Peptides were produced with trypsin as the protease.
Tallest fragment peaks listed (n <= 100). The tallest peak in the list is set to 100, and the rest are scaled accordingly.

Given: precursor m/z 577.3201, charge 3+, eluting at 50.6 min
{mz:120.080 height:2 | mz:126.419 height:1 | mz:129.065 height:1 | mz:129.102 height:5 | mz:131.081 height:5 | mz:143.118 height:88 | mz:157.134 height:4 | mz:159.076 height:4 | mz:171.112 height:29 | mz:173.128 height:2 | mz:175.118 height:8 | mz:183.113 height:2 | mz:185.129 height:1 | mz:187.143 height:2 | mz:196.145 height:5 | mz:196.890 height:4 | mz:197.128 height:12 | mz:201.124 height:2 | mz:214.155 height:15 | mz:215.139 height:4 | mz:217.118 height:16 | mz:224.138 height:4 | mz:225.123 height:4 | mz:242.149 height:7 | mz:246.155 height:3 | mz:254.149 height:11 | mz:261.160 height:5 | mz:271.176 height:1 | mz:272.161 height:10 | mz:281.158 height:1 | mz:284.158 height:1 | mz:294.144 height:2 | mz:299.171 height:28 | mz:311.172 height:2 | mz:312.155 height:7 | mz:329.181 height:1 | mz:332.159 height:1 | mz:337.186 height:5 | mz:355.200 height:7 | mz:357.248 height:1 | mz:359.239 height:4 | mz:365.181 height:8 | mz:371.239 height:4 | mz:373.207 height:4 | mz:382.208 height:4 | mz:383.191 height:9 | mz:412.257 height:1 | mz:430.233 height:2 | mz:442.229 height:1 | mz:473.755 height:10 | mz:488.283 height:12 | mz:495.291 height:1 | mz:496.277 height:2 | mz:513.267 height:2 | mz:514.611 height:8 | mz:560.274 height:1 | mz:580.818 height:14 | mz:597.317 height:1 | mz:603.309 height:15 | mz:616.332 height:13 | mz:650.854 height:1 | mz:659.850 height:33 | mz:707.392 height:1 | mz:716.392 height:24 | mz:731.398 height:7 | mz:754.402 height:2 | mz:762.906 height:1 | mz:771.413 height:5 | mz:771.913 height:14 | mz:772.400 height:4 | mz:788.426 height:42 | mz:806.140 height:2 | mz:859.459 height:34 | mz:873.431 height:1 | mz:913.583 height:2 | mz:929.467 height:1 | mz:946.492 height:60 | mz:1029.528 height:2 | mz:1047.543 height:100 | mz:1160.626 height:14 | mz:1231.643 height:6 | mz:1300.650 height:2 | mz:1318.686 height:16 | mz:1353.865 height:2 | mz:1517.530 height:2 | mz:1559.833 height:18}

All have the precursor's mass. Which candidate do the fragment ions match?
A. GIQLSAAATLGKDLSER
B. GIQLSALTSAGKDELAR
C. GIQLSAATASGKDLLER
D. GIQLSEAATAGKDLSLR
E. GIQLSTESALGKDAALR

GIQLSALTSAGKDELAR, candidate B. A count of matched b and y ions gives 12 for A, 22 for B, 12 for C, 10 for D and 12 for E.

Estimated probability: 99%
Interpreted peaks:
y1: 175.12
y2: 246.16
y3: 359.24
y4: 488.28
y5: 603.31
y6: 731.40
y7: 788.43
y8: 859.46
y8(2+): 430.23
y9: 946.49
y9(2+): 473.76
y10: 1047.54
y11: 1160.63
y11(2+): 580.82
y12(2+): 616.33
y13: 1318.69
y13(2+): 659.85
y14(2+): 716.39
y15: 1559.83
b2: 171.11
b3: 299.17
b4: 412.26
y9-NH3: 929.47
y10-H2O: 1029.53
y13-H2O(2+): 650.85
y14-H2O(2+): 707.39
y15-NH3(2+): 771.91
b3-H2O: 281.16
a2: 143.12
a3: 271.18
internal AG: 129.07
internal SA-CO: 131.08
internal AL-CO: 157.13
internal SA: 159.08
internal LS-CO: 173.13
internal LS-H2O: 183.11
internal AL: 185.13
internal LT-CO: 187.14
internal LT-H2O: 197.13
internal LS: 201.12
internal IQ-CO: 214.16
internal LT: 215.14
internal IQ: 242.15
internal LSA-H2O: 254.15
internal LSA: 272.16
internal QLS-H2O: 311.17
internal QLS: 329.18
internal SALT: 373.21